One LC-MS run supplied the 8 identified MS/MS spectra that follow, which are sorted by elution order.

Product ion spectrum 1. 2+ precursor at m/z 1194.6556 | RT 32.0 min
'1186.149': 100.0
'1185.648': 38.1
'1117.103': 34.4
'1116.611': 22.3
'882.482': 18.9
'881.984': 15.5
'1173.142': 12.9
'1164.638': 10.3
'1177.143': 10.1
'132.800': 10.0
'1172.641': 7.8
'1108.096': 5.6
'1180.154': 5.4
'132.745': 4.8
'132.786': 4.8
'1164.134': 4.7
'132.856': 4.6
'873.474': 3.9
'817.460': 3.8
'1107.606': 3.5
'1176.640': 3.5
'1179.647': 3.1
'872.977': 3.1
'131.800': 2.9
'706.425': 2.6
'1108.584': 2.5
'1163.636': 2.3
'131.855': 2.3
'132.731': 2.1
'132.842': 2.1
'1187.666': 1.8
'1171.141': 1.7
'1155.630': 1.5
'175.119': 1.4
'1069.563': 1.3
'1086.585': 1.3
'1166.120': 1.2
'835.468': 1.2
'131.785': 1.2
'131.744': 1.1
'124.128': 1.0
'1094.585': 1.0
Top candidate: ALVQVDEASRSQLREFGLLTR
Posterior probability: 90%
PTMs: none
Measured neutral mass: 2387.297 Da
Fragment assignments: 1186.149 precursor-NH3++; 1185.648 precursor-H2O++; 882.482 y15++ iso1; 881.984 y15++; 873.474 y15-NH3++; 817.460 y14++; 1107.606 b20++; 872.977 y15-H2O++; 706.425 y6; 175.119 y1; 1069.563 b10; 835.468 y7

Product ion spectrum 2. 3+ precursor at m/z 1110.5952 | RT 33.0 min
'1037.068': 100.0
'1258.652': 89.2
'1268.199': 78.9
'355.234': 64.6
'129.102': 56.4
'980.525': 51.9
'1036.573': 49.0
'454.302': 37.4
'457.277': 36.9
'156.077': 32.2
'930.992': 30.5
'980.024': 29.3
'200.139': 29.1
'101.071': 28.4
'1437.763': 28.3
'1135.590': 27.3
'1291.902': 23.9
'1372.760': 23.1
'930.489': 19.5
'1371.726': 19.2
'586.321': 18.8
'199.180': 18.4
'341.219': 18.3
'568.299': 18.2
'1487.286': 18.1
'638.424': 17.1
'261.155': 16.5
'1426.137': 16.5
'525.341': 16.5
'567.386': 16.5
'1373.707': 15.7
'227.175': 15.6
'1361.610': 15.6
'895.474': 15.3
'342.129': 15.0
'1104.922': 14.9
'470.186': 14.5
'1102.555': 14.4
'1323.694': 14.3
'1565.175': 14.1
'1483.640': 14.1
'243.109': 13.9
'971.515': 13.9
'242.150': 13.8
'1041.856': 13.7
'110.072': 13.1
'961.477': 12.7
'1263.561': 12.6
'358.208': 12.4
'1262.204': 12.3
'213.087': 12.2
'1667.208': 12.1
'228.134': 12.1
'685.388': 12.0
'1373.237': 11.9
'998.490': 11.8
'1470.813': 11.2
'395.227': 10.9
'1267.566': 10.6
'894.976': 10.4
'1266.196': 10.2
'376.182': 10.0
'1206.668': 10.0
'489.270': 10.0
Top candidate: SAAKVEVDTTVKNTTDKAVIPTVTEEILDGGK
Posterior probability: 90%
PTMs: none
Measured neutral mass: 3328.764 Da
Fragment assignments: 1037.068 b20++ iso1; 1258.652 y12; 129.102 y1-H2O; 980.525 b19++ iso1; 1036.573 b20++; 457.277 b5; 930.992 b18++ iso1; 980.024 b19++; 930.489 b18++; 1371.726 y13; 586.321 b6; 568.299 b6-H2O; 261.155 y3; 895.474 b17++ iso1; 1104.922 precursor-NH3+++; 971.515 b19-NH3++; 961.477 y9; 358.208 b4; 685.388 b7; 1470.813 y14; 894.976 b17++; 376.182 y4; 1206.668 y23-NH3++; 489.270 y5

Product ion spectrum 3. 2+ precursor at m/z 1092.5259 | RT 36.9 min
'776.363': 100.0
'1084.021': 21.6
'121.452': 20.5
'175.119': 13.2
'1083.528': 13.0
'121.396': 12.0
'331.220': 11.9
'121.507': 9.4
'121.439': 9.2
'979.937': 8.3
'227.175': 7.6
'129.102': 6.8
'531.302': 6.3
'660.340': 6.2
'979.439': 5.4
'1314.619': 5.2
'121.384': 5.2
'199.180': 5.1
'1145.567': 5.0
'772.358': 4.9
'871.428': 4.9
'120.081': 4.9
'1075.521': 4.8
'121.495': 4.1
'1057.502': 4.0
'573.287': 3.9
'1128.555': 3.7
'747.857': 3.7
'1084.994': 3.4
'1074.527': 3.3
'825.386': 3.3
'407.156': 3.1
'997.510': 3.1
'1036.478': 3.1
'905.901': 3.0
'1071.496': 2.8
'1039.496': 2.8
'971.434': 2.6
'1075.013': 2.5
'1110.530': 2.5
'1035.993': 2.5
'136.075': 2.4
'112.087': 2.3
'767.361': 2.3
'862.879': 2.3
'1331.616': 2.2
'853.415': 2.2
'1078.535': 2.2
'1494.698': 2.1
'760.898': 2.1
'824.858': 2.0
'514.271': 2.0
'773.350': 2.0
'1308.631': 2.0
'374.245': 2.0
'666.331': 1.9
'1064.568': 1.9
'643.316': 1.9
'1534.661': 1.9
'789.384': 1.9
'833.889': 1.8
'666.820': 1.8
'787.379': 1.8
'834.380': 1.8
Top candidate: ILFSGDGYGEAWVEEAERR
Posterior probability: 99%
PTMs: none
Measured neutral mass: 2183.037 Da
Fragment assignments: 776.363 y13++; 1084.021 precursor-NH3++; 175.119 y1; 1083.528 precursor-H2O++; 331.220 y2; 979.937 y17++ iso1; 227.175 b2; 531.302 y4; 660.340 y5; 979.439 y17++; 1314.619 y11-NH3; 199.180 a2; 1145.567 y9; 772.358 y6-NH3; 871.428 y7-NH3; 120.081 F immonium; 1057.502 y8-NH3; 573.287 y9++; 1128.555 y9-NH3; 747.857 y12++; 1074.527 y8; 407.156 internal FSGD; 905.901 y16++; 1110.530 b11; 1035.993 y18++; 136.075 Y immonium; 112.087 R-NH3 immonium; 767.361 y13-H2O++; 1331.616 y11; 853.415 b8; 1494.698 y12; 824.858 y14-H2O++; 514.271 y4-NH3; 374.245 b3; 666.331 y11++; 643.316 y5-NH3; 1534.661 y13-NH3; 789.384 y6; 833.889 y14++

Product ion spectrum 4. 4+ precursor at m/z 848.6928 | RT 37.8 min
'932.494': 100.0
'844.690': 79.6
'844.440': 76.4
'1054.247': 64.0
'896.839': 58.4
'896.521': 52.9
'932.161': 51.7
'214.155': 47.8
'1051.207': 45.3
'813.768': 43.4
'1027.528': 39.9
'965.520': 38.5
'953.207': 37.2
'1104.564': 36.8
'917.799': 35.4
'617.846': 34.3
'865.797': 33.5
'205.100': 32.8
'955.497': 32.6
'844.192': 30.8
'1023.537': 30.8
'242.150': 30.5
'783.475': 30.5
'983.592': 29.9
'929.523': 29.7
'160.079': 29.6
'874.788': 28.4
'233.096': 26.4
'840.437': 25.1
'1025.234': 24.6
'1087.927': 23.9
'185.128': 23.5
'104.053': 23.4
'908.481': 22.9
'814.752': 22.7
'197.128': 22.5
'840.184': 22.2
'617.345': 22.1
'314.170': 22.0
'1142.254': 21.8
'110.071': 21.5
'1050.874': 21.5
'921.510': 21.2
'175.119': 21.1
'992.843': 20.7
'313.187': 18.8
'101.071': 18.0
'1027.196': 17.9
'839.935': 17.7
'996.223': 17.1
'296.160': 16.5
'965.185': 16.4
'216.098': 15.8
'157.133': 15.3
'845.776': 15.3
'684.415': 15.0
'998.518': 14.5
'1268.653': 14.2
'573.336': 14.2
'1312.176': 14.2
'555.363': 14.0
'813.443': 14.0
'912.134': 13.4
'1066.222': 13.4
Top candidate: QLASQLESPEFLRVSPMDENHSIVEIAVPR
Posterior probability: 90%
PTMs: none
Measured neutral mass: 3390.742 Da
Fragment assignments: 844.690 precursor-NH3++++ iso1; 844.440 precursor-NH3++++; 214.155 a2; 1051.207 y28+++ iso1; 1027.528 y27+++ iso1; 917.799 y24+++; 617.846 y11++; 955.497 y25+++; 844.192 precursor-H2O++++; 242.150 b2; 783.475 y7; 983.592 y9; 874.788 y23+++; 104.053 M immonium; 314.170 internal EIA; 110.071 H immonium; 1050.874 y28+++; 175.119 y1; 313.187 b3; 101.071 a1; 1027.196 y27+++; 296.160 b3-NH3; 845.776 y22+++; 684.415 y6; 555.363 y5

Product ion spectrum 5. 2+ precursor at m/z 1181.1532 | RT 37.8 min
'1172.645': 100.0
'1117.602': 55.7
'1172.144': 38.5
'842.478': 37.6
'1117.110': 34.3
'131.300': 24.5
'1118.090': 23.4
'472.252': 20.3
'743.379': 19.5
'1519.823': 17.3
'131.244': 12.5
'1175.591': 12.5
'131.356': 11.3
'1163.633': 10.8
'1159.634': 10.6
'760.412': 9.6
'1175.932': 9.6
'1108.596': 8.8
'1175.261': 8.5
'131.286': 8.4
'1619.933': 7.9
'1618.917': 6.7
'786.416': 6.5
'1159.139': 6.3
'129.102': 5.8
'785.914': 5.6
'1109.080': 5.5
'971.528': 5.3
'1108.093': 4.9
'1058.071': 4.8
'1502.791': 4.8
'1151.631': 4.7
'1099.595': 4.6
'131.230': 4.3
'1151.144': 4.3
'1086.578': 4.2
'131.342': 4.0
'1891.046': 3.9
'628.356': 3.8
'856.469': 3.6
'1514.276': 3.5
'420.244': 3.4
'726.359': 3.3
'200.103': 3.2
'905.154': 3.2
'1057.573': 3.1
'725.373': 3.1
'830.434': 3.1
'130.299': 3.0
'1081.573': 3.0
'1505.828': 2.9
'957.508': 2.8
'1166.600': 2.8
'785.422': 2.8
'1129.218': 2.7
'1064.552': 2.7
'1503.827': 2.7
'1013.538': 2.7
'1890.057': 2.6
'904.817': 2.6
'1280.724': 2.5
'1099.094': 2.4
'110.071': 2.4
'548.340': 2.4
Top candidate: LRSDRDLPQPILDFFKTATK
Posterior probability: 99%
PTMs: none
Measured neutral mass: 2360.292 Da
Fragment assignments: 1172.645 precursor-NH3++; 1172.144 precursor-H2O++; 842.478 y7; 472.252 b4; 743.379 b6; 1519.823 b13; 760.412 b13++; 1108.596 b19++ iso1; 1619.933 y14 iso1; 1618.917 y14; 129.102 y1-H2O; 971.528 b16++; 1108.093 b19++; 1058.071 b18++ iso1; 1502.791 b13-NH3; 1099.595 b19-NH3++; 1891.046 y16 iso1; 628.356 b5; 856.469 b7; 420.244 y4; 726.359 b6-NH3; 1057.573 b18++; 725.373 b6-H2O; 1081.573 b9; 1505.828 y13; 957.508 y8; 1064.552 b9-NH3; 1013.538 b17-NH3++; 1890.057 y16; 1280.724 y11; 1099.094 b19-H2O++; 548.340 y5

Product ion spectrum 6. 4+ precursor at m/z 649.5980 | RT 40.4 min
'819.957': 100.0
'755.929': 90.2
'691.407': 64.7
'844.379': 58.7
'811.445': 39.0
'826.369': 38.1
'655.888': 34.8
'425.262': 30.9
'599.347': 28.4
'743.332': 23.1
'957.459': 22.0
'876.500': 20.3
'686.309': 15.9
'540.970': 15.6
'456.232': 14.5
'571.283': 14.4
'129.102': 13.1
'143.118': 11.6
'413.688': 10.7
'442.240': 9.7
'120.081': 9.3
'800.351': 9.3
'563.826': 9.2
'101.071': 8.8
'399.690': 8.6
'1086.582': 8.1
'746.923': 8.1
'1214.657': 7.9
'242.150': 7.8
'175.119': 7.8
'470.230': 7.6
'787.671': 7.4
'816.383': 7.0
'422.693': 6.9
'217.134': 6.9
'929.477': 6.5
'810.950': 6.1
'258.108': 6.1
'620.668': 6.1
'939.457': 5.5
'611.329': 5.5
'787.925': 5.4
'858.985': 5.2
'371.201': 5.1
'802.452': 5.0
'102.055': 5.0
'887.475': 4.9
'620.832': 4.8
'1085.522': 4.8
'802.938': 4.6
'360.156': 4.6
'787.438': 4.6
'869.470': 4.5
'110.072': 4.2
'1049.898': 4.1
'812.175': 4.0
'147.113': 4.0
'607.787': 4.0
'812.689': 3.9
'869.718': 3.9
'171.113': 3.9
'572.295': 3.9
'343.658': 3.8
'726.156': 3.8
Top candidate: RVDAEDGTLQEAIAFRVIADHLR
Posterior probability: 99%
PTMs: none
Measured neutral mass: 2594.363 Da
Fragment assignments: 819.957 y14++; 755.929 y13++; 691.407 y12++; 844.379 b8; 811.445 y14-NH3++; 826.369 b8-H2O; 655.888 y11++; 425.262 y3; 599.347 y10++; 743.332 b7; 957.459 b9; 876.500 y15++; 686.309 b6; 571.283 b5; 413.688 b8-H2O++; 442.240 b4; 120.081 b2-NH3++; 563.826 y9++; 101.071 Q immonium; 746.923 y13-H2O++; 242.150 internal LQ; 175.119 y1; 470.230 b9-H2O++; 816.383 a8; 422.693 b8++; 810.950 y14-H2O++; 258.108 internal QE; 939.457 b9-H2O; 611.329 y5; 371.201 b3; 102.055 E immonium; 1085.522 b10; 110.072 H immonium; 607.787 b11++; 343.658 b6++

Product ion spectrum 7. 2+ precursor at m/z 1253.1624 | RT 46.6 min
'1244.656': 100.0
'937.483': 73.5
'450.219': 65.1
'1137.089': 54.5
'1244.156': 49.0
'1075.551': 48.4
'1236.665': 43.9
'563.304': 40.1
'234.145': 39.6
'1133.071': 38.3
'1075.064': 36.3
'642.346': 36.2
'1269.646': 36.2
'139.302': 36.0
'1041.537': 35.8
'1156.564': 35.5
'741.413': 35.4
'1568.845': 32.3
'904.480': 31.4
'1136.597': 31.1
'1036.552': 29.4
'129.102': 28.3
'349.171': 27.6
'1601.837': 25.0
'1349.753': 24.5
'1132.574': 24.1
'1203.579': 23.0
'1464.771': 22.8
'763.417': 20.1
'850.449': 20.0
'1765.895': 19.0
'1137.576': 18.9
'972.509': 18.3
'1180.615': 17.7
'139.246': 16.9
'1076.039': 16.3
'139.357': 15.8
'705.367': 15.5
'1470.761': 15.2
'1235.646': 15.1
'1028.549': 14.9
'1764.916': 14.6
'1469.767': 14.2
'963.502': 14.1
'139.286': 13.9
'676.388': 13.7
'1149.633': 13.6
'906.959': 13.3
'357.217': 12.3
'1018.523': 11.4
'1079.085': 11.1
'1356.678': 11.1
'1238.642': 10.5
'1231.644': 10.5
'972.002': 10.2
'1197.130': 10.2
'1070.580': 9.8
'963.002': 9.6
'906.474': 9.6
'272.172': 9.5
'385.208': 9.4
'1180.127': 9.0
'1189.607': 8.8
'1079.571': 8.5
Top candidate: LKDLGDVYHDISLVSSSLLTDSK
Posterior probability: 99%
PTMs: none
Measured neutral mass: 2504.310 Da
Fragment assignments: 1244.656 precursor-NH3++; 937.483 y9; 450.219 y4; 1137.089 b21++ iso1; 1244.156 precursor-H2O++; 1236.665 y12; 563.304 y5; 234.145 y2; 1133.071 y21++ iso1; 1075.064 y20++; 642.346 b6; 1269.646 b11; 1041.537 b9; 1156.564 b10; 741.413 b7; 1568.845 b14; 904.480 b8; 1136.597 b21++; 1036.552 y10; 129.102 y1-H2O; 349.171 y3; 1601.837 y15; 1349.753 y13; 1132.574 y21++; 1464.771 y14; 763.417 y7; 850.449 y8; 972.509 b18++ iso1; 1470.761 b13 iso1; 1028.549 b19++; 1764.916 y16; 1469.767 b13; 963.502 b18-NH3++; 676.388 y6; 1149.633 y11; 906.959 b17-NH3++; 357.217 b3; 1018.523 y19++; 1079.085 b20++; 1356.678 b12; 972.002 b18++; 1070.580 b20-NH3++; 963.002 b18-H2O++; 906.474 b17-H2O++; 385.208 internal LGDV

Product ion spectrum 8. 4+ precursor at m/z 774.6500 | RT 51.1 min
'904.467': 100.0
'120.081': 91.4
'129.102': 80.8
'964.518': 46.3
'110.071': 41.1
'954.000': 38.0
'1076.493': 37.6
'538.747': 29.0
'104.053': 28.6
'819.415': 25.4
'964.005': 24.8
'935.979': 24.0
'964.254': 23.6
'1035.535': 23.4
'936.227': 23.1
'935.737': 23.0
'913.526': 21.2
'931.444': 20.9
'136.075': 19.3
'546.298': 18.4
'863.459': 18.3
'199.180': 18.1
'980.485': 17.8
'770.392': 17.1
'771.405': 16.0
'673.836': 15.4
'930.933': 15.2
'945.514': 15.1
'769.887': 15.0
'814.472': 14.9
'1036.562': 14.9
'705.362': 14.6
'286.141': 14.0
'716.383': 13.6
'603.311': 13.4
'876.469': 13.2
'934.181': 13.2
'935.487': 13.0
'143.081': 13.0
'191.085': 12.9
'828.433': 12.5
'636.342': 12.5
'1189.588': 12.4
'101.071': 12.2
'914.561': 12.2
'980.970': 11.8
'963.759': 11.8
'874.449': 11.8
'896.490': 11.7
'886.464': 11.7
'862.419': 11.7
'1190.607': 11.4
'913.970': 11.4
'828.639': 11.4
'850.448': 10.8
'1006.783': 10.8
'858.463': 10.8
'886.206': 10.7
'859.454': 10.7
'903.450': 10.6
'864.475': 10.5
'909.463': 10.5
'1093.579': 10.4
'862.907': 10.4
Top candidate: M[+15.9949]ADRILGMGDIVGLVEHAAARIDEEQAAK
Posterior probability: 85%
PTMs: oxidation on M1
Measured neutral mass: 3094.571 Da
Fragment assignments: 904.467 y17++; 129.102 y1-H2O; 110.071 H immonium; 954.000 y18++; 1076.493 b10; 538.747 b10++; 104.053 M immonium; 819.415 y15++; 546.298 y5; 770.392 precursor-NH3++++; 769.887 y14++; 705.362 y13++; 286.141 internal GDI; 716.383 b6; 603.311 y17+++; 191.085 a2; 636.342 y18+++; 1189.588 b11; 101.071 Q immonium; 1190.607 y23++; 903.450 y8

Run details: Biological source: Akkermansia muciniphila ATCC BAA-835. Conditions of this sample: strain: MucT (ATCC BAA-835); material: cells; medium: basal medium; treatment: vehicle control; time: 21 h. The proteins underwent trypsin digestion. Measured on Orbitrap Exploris 480 (HCD).